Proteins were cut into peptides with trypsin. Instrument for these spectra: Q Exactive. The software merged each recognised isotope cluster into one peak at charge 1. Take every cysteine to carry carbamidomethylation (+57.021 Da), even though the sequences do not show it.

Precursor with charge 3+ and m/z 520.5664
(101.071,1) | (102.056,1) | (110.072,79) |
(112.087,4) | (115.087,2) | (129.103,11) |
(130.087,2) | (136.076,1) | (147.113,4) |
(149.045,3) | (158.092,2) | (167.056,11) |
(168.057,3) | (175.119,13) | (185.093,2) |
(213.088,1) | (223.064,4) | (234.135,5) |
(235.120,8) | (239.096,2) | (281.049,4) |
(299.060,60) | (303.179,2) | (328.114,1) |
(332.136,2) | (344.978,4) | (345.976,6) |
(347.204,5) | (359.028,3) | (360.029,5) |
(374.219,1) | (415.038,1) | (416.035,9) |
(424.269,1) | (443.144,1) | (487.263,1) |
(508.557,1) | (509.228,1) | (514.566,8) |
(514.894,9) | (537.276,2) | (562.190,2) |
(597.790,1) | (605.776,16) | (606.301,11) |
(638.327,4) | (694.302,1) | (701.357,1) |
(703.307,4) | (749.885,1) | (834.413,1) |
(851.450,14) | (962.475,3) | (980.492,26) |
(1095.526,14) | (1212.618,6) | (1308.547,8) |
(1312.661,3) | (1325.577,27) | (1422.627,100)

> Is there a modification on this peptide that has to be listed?
No modifications to list.

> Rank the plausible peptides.
HPDDDEGRTYAQR
Reliability: very strong

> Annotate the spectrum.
[(101.071, "immonium Q"), (102.056, "immonium E"), (110.072, "immonium H"), (112.087, "immonium R-17"), (136.076, "immonium Y"), (158.092, "y1-17"), (175.119, "y1"), (185.093, "int(PD-28)"), (213.088, "int(PD)"), (235.120, "b2"), (303.179, "y2"), (328.114, "int(PDD)"), (332.136, "b3-18"), (374.219, "y3"), (443.144, "int(PDDD)"), (514.566, "precursor-18^3+"), (514.894, "precursor-17^3+"), (537.276, "y4"), (562.190, "b5-18"), (605.776, "y10^2+"), (638.327, "y5"), (703.307, "y12-17^2+"), (851.450, "y7"), (962.475, "y8-18"), (980.492, "y8"), (1095.526, "y9"), (1308.547, "y11-17"), (1325.577, "y11"), (1422.627, "y12")]

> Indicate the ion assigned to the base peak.
What appears at m/z 1422.627 is y12, namely the last 12 residues (PDDDEGRTYAQR), charge 1+.

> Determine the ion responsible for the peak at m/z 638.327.
For m/z 638.327, the assignment is y5: the last 5 residues (TYAQR), charge 1+.